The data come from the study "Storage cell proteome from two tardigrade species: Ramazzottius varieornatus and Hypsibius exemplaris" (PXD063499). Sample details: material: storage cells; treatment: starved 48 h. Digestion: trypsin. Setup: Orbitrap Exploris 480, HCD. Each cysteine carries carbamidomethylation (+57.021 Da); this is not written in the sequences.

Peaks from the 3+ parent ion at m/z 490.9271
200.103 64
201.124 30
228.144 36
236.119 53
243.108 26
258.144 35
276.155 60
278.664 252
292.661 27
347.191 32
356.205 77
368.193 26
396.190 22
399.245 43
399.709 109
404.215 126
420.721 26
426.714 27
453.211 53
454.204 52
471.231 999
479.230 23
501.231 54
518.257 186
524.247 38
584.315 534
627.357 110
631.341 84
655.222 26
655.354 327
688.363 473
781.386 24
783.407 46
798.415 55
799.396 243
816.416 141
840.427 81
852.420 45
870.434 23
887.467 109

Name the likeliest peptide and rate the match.
RAQDIAQGLNGAEK, probability 0.99

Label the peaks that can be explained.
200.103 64 AQ internal
201.124 30 none
228.144 36 b2
236.119 53 b4^2
243.108 26 NGA internal
258.144 35 y2-H2O
276.155 60 y2
278.664 252 none
292.661 27 b5^2
347.191 32 y3
356.205 77 b3
368.193 26 none
396.190 22 none
399.245 43 none
399.709 109 y8-H2O^2
404.215 126 y4
420.721 26 b8^2
426.714 27 none
453.211 53 none
454.204 52 b4-NH3
471.231 999 b4
479.230 23 none
501.231 54 y5-NH3
518.257 186 y5
524.247 38 none
584.315 534 b5
627.357 110 a6
631.341 84 y6
655.222 26 none
655.354 327 b6
688.363 473 y7
781.386 24 none
783.407 46 b7
798.415 55 y8-H2O
799.396 243 y8-NH3
816.416 141 y8
840.427 81 b8
852.420 45 none
870.434 23 y9-NH3
887.467 109 y9

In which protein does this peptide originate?
Uncharacterized protein (RvY_06465-1, A0A1D1V453, Ramazzottius varieornatus), residues 68 to 81.

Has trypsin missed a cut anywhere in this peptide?
Yes, 1: after R1.